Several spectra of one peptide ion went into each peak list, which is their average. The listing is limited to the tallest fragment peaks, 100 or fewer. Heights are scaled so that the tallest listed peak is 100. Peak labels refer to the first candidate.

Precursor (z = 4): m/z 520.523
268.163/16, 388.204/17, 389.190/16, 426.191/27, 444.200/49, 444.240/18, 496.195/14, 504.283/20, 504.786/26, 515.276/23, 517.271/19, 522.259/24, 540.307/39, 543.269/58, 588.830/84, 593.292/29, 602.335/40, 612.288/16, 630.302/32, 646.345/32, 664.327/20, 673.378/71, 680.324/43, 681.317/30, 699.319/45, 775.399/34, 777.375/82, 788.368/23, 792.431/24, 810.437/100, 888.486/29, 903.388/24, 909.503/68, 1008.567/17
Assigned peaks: int PAV (268.16) | b4-H2O (426.19) | b4 (444.20) | int KEVS (444.24) | int PAVVH (504.28) | y10^2+ (504.79) | a5 (515.28) | y11^2+ (540.31) | b5 (543.27) | y12^2+ (588.83) | y6 (602.34) | b6-H2O (612.29) | b6 (630.30) | y13^2+ (646.35) | y7 (673.38) | b7-H2O (699.32) | b8 (788.37) | y8-H2O (792.43) | y8 (810.44) | b9 (903.39) | y9 (909.50) | y10 (1008.57)
Candidates:
* ADKEVSSADPAVVHAEALAAK [firm, 99%]
Elemental formula: C89H147N25O32; Cleavages seen: 11 of 20

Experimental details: The sample material stems from Zea mays. Which fragmentation method? CID.